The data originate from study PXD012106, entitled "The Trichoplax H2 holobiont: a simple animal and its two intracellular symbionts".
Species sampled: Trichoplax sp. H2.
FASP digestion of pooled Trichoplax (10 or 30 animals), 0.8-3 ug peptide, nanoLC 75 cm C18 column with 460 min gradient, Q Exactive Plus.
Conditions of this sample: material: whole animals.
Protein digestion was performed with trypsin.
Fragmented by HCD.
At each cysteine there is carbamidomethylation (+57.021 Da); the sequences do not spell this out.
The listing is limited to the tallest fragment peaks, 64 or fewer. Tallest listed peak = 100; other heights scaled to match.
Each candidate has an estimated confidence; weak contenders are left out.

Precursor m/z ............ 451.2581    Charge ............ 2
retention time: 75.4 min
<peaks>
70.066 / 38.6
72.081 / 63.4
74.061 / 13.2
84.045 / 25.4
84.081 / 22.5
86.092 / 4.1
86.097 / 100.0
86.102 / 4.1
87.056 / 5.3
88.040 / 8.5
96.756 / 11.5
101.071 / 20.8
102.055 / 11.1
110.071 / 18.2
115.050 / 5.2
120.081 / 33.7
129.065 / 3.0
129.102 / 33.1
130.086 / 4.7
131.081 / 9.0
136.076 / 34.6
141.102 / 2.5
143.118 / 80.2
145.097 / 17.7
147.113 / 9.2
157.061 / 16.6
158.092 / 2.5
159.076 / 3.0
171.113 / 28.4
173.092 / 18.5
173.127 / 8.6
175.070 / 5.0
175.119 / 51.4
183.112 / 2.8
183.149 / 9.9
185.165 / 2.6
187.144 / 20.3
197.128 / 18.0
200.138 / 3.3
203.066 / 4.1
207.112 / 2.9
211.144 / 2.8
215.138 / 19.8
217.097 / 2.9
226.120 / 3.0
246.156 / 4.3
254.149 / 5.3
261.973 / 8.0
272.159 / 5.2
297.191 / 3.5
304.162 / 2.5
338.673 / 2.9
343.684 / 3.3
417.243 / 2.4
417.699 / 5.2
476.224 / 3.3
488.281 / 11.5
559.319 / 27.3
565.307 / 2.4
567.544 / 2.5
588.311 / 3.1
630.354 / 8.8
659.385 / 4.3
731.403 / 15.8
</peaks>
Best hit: AVTAAALER [near certain, 99%]
Modifications: none; Chemical formula: C38H68N12O13; Monoisotopic mass: 900.5029 Da; Intensity explained: 53%; Bonds covered: 7 of 8; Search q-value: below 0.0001; Measured neutral mass: 900.502 Da; Residues whose order the peaks leave open: A1-V2
Interpreted peaks: 86.097 [imm. L/I] | 143.118 [a2] | 72.081 [imm. V] | 175.119 [y1] | 171.113 [b2] | 559.319 [y5] | 84.045 [imm. E-H2O] | 173.092 [int. TA] | 145.097 [int. TA-CO] | 731.403 [y7] | 74.061 [imm. T] | 488.281 [y4] | 102.055 [imm. E] | 630.354 [y6] | 254.149 [b3-H2O] | 272.159 [b3] | 158.092 [y1-NH3] | 304.162 [y2] | 417.243 [y3]